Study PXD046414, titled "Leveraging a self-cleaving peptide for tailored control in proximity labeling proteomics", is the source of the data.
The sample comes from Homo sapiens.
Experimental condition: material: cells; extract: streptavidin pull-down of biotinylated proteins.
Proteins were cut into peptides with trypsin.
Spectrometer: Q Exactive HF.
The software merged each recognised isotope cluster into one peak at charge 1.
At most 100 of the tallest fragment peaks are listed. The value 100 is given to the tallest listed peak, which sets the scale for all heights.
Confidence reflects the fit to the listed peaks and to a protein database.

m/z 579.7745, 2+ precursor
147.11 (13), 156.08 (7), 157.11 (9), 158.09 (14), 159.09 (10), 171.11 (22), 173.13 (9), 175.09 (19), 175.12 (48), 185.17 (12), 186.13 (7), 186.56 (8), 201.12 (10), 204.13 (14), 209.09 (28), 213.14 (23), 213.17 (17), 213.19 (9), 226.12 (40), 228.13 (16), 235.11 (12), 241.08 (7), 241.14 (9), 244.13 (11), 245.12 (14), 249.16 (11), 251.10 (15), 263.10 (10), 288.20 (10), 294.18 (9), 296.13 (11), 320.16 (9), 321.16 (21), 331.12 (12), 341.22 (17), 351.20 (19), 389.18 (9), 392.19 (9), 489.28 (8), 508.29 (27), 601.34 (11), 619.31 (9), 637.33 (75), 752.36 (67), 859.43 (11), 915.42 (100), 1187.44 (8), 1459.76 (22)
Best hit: DKYDEGLYR
Confidence: 0.99
Mods: none
Elemental formula: C51H75N13O18
Calculated monoisotopic mass: 1157.5353 Da
Mass error: -0.7 ppm
Protein's organism: Homo sapiens
Assignments:
157.11 y1-H2O
158.09 y1-NH3
171.11 internal GL
175.12 y1
226.12 b2-H2O
244.13 b2
321.16 y2-NH3
389.18 b3-H2O
508.29 y4
619.31 y5-H2O
637.33 y5
752.36 y6
915.42 y7